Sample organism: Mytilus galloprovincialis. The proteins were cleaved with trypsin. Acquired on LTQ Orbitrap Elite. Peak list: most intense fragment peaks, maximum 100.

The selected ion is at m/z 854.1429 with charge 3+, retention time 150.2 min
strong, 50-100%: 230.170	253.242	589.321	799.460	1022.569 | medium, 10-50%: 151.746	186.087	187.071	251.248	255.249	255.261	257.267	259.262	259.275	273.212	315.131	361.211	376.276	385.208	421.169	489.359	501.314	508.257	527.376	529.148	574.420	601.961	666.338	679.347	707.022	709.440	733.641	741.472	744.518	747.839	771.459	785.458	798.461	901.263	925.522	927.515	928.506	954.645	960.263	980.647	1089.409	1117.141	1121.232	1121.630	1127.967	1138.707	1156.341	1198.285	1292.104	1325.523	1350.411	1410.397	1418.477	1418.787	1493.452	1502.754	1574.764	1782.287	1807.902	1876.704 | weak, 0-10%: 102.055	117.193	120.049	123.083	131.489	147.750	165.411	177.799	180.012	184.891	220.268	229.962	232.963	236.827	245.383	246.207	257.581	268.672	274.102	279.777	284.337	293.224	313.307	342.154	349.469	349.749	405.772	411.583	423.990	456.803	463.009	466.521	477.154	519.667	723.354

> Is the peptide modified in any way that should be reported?
Modified: yes (a TMT 6/10/11-plex tag on the N-terminus and a TMT 6/10/11-plex tag on K20).

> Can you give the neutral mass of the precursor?
A neutral mass of 2559.407 Da follows from (m/z − 1.00728) × 3.

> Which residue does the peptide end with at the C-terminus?
K (lysine).

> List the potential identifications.
[+229.1629]-MVEPIQGEAGVVVPSEGYLK[+229.1629] (prob. 99%)

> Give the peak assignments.
- Imm-E, 102.06
- whole tag, 230.17
- int. SEG, 274.10
- int. QGE, 315.13
- b1, 361.21
- y1, 376.28
- y2, 489.36
- b3, 589.32
- y4, 709.44
- a5, 771.46
- b5, 799.46
- y6, 925.52
- b6, 927.52
- y7, 1022.57
- y8, 1121.63

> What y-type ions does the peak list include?
y1, y2, y4, y6, y7 and y8.

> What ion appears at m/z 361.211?
Ion b1 is the peak at m/z 361.211: the first residue (M), charge 1+.

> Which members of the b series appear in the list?
b1, b3, b5 and b6.

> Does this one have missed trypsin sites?
No, none.